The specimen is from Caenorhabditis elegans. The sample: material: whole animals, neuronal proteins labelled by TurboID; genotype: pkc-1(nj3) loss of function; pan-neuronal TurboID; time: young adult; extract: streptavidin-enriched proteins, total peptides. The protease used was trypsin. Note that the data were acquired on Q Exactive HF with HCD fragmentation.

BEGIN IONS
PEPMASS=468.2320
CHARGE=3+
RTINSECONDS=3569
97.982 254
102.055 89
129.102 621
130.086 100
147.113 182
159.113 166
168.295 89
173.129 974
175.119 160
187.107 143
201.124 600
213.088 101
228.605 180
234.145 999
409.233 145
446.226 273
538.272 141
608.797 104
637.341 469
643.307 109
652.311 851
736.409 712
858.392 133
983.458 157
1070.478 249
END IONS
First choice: VSEERLNEPDSK (0.90)
Calculated monoisotopic mass: 1401.6736 Da
Precursor mass error: +0.4 ppm
Share of listed intensity explained: 45%
Backbone bonds with an ion: 5 of 11
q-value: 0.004
Protein match: Fatty acid synthase (fasn-1, P91871)
Protein's organism: Caenorhabditis elegans
Assignments: 102.055 -> immonium E; 129.102 -> y(1)-H2O; 130.086 -> y(1)-NH3; 147.113 -> y(1); 159.113 -> a(2); 187.107 -> b(2); 234.145 -> y(2); 446.226 -> y(4); 608.797 -> y(10) 2+; 643.307 -> y(11)-H2O 2+; 652.311 -> y(11) 2+